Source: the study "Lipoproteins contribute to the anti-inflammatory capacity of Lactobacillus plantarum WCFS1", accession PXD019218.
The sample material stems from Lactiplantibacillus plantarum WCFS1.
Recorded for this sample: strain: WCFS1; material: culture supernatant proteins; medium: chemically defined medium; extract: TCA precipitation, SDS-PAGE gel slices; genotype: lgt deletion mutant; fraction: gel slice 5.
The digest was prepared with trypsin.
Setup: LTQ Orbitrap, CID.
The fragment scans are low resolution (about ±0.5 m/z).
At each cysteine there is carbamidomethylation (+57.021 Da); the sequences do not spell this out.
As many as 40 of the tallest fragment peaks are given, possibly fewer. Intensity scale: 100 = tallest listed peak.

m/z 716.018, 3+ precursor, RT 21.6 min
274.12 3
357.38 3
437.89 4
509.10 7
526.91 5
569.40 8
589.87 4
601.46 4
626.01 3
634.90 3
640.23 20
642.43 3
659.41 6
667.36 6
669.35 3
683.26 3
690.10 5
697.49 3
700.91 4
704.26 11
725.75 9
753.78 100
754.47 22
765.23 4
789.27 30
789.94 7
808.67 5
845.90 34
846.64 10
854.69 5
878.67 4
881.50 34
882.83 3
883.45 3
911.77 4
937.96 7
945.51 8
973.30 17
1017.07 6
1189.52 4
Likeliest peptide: ISALALAGCGSSSSSSSSSSSKK [probable, 90%]
PTMs: only the fixed ones; Chemical formula: C84H148N26O37S; Matched intensity: 63%; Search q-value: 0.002; From protein: Lipoprotein, FMN-binding protein (lp_1070, F9UMN8); Protein's organism: Lactiplantibacillus plantarum; Measured neutral mass: 2145.032 Da; Peptide ends: one end was not made by the enzyme; Stretches of unproven order: C9-K23
Peak assignments: b6 = 569.40, b7 = 640.23, b8 = 697.49, y15++ = 725.75, y16++ = 753.78, y17++ = 789.27, y18++ = 845.90, y19++ = 881.50, y20++ = 937.96, y21++ = 973.30, y22++ = 1017.07